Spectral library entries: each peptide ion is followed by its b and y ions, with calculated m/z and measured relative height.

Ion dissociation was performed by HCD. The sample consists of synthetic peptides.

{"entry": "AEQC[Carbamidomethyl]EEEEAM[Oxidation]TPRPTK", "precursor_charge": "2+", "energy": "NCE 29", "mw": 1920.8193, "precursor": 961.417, "MZ": [147.113,201.087,329.146,345.213,489.176,501.314,598.367,618.219,652.811,699.415,747.261,797.348,846.450,861.377,876.304,917.487,925.898,1005.347,1046.530,1076.384,1175.573,1304.615,1433.658,1577.621,1593.688], "rel_int": [4,25,46,25,23,7,100,18,4,64,18,27,32,30,16,55,11,14,57,12,43,48,32,5,27], "label": ["y1","b2","b3","y3","b4","y4","y5","b5","y11++","y6","b6","y13++","y7","y14++","b7","y8","y15++","b8","y9","b9","y10","y11","y12","b13","y13"]}

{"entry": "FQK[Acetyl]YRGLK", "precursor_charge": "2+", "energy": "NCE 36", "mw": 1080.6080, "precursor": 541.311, "MZ": [147.113,260.197,276.134,317.218,383.206,403.748,446.240,467.777,473.319,636.383,765.404,806.488,822.426,934.547,935.510], "rel_int": [20,2,17,8,2,5,9,12,8,38,3,100,6,21,11], "label": ["y1","y2","b2","y3","b5++","y6++","b3","y7++","y4","y5","b5","y6","b6","y7","b7"]}

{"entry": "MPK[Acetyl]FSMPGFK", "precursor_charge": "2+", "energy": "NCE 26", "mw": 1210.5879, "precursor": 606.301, "MZ": [147.113,229.101,294.181,351.203,399.206,448.255,492.255,540.781,546.274,579.296,633.307,666.328,764.347,813.396,918.421,983.502,1065.490,1080.555], "rel_int": [5,2,2,1,15,16,10,100,5,2,3,12,5,20,3,13,2,12], "label": ["y1","b2","y2","y3","b3","y4","y8++","y9++","b4","y5","b5","y6","b6","y7","b8","y8","b9","y9"]}

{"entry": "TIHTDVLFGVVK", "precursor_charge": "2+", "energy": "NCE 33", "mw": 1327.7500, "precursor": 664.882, "MZ": [147.113,215.139,246.181,352.198,402.271,453.246,492.761,557.816,568.273,614.358,662.424,667.341,780.425,876.519,927.493,977.567,984.515,1083.583,1114.625,1182.652], "rel_int": [49,11,30,33,12,2,3,100,8,4,11,12,8,21,2,41,21,7,20,2], "label": ["y1","b2","y2","b3","y4","b4","b9++","y10++","b5","y11++","y6","b6","b7","y8","b8","y9","b9","b10","y10","b11"]}